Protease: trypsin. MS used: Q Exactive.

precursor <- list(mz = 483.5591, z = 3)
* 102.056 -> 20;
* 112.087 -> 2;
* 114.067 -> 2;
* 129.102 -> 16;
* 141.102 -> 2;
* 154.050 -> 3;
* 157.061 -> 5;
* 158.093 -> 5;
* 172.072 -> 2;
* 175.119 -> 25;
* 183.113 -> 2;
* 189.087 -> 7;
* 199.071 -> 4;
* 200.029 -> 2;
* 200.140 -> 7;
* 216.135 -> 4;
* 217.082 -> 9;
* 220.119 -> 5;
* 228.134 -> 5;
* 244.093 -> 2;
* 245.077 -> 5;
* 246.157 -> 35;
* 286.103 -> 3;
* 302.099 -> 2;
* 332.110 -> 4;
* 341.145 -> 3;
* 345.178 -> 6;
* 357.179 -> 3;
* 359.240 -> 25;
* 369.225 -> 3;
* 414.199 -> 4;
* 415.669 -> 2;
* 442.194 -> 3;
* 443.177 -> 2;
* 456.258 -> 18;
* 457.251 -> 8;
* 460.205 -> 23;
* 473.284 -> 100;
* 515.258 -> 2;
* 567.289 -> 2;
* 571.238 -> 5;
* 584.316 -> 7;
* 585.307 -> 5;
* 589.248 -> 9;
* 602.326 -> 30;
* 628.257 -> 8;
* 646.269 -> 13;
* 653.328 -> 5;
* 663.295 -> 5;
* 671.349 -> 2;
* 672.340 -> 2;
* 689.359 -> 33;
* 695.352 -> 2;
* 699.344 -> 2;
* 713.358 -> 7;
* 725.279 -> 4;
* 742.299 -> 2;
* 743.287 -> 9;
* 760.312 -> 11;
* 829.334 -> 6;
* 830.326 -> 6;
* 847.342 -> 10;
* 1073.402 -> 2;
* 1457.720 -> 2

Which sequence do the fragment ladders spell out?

With m/z 483.5591 and charge 3+, the precursor has a neutral mass of 1447.655 Da.

The y ions, taken from the C-terminus, build up from water plus a proton (19.018):
y1 175.119: +156.101 = R
y2 246.157: +71.038 = A
y3 359.240: +113.083 = L/I
y4 473.284: +114.044 = N
y5 602.326: +129.042 = E
y6 689.359: +87.033 = S
From the last y ion to the intact peptide (MH+): 759.30 = a gap of unknown composition

b ions in order from the N-terminus, measured from a proton (1.007):
b2 216.135: +215.128 = maybe K + S; order not shown
b3 345.178: +129.043 = E
b4 460.205: +115.027 = D
b5 589.248: +129.043 = E
b6 646.269: +57.021 = G
b7 760.312: +114.043 = N
b8 847.342: +87.030 = S

These singly charged ions give only part of the sequence: <215.128>EDEGNSENLAR. Read L as L or I.

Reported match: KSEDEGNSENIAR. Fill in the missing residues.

The gap of 215.128 is KS, calculated 215.127.
Total: 1447.654 Da calculated, 1447.655 Da from the precursor.

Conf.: firm
Fragment ions: [(175.119, "y1"), (246.157, "y2"), (359.240, "y3"), (473.284, "y4"), (602.326, "y5"), (689.359, "y6"), (216.135, "b2"), (345.178, "b3"), (460.205, "b4"), (589.248, "b5"), (646.269, "b6"), (760.312, "b7"), (847.342, "b8"), (158.093, "y1-NH3"), (456.258, "y4-NH3"), (584.316, "y5-H2O"), (671.349, "y6-H2O"), (442.194, "b4-H2O"), (443.177, "b4-NH3"), (571.238, "b5-H2O"), (628.257, "b6-H2O"), (742.299, "b7-H2O"), (743.287, "b7-NH3"), (829.334, "b8-H2O"), (1073.402, "b10-NH3"), (172.072, "internal GN"), (189.087, "internal SE-CO"), (199.071, "internal SE-H2O"), (200.140, "internal NI-CO"), (217.082, "internal SE"), (228.134, "internal NI"), (244.093, "internal EN"), (245.077, "internal ED"), (302.099, "internal DEG"), (332.110, "internal SED"), (357.179, "internal ENI"), (102.056, "imm E"), (112.087, "imm R-NH3")]